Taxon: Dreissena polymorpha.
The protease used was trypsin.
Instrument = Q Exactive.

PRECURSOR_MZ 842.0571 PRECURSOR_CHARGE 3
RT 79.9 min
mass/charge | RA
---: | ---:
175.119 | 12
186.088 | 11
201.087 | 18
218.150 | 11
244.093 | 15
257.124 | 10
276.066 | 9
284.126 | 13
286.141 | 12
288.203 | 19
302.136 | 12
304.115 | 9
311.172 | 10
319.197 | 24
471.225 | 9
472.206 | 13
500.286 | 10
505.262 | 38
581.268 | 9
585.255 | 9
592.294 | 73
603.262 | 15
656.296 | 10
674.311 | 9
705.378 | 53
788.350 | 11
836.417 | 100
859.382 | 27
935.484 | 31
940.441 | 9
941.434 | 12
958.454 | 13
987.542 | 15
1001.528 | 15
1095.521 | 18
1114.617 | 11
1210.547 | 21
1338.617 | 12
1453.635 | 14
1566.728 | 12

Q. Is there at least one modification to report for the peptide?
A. Modified: yes (carbamidomethylation on C16).

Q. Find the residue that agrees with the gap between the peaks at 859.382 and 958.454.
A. The residue matching the gap of 99.072 is valine (V), residue mass 99.068.

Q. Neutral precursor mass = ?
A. Applying (m/z − 1.00728) × 3 yields 2523.149 Da.

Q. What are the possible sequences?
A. AETSDVANAVLDGADC[Carbamidomethyl]VMLSGETAK
Posterior probability: 0.99

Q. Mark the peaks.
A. 186.088 -> int(AN) | 201.087 -> b2 | 218.150 -> y2 | 244.093 -> int(DGA) | 257.124 -> int(ANA) | 276.066 -> int(DC[Carbamidomethyl]) | 284.126 -> b3-H2O | 286.141 -> int(DVA) | 302.136 -> b3 | 304.115 -> int(TSD) | 319.197 -> y3 | 505.262 -> y5 | 585.255 -> b6-H2O | 592.294 -> y6 | 603.262 -> b6 | 656.296 -> b7-H2O | 674.311 -> b7 | 705.378 -> y7 | 788.350 -> b8 | 836.417 -> y8 | 859.382 -> b9 | 935.484 -> y9 | 940.441 -> b10-H2O | 941.434 -> b10-NH3 | 958.454 -> b10 | 1095.521 -> y10 | 1210.547 -> y11 | 1338.617 -> y13 | 1453.635 -> y14 | 1566.728 -> y15

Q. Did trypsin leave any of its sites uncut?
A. None were missed.

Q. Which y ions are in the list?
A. y2, y3, y5, y6, y7, y8, y9, y10, y11, y13, y14 and y15.